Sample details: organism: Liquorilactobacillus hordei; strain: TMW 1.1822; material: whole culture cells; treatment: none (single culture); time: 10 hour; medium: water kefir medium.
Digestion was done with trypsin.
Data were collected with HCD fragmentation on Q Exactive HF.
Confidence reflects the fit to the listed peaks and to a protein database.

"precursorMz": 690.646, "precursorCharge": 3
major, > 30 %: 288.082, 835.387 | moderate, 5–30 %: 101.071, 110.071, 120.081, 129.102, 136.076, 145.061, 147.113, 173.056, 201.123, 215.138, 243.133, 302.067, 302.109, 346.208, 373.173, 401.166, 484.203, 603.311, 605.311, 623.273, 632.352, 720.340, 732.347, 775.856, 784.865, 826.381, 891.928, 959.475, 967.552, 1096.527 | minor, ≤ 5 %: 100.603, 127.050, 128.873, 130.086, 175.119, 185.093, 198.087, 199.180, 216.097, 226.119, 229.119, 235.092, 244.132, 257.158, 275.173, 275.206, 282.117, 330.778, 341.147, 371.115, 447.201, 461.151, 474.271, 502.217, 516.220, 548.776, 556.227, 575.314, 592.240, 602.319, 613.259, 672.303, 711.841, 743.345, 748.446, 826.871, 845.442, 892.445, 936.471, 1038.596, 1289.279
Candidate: N[+0.9840]GDLTEDDLHNLEEQAQK [98%]
Mods: deamidation on N1
Elemental formula: C84H132N24O37
Monoisotopic mass: 2068.9185 Da
Bond coverage: 15 of 17
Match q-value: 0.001
Protein match: Ribosome-recycling factor (frr, A0A3Q8CXN1)
Position in protein: 147-164
Protein's organism: Liquorilactobacillus hordei
Precursor neutral mass: 2068.916 Da
Peak annotations: 101.071: imm. Q | 110.071: imm. H | 129.102: y1-H2O | 130.086: y1-NH3 | 145.061: a2 | 147.113: y1 | 173.056: b2 | 201.123: int DL-CO | 215.138: int LT | 229.119: int DL | 243.133: int LE | 275.173: y2 | 288.082: b3 | 346.208: y3 | 373.173: a4 | 401.166: b4 | 461.151: int TEDD | 474.271: y4 | 484.203: b5-H2O | 502.217: b5 | 548.776: y9^2 | 556.227: b10^2 | 603.311: y5 | 605.311: y10^2 | 613.259: b11^2 | 711.841: y12-NH3^2 | 720.340: y12^2 | 732.347: y6 | 775.856: y13-H2O^2 | 784.865: y13^2 | 826.381: y14-H2O^2 | 826.871: y14-NH3^2 | 835.387: y14^2 | 845.442: y7 | 891.928: y15^2 | 959.475: y8 | 1096.527: y9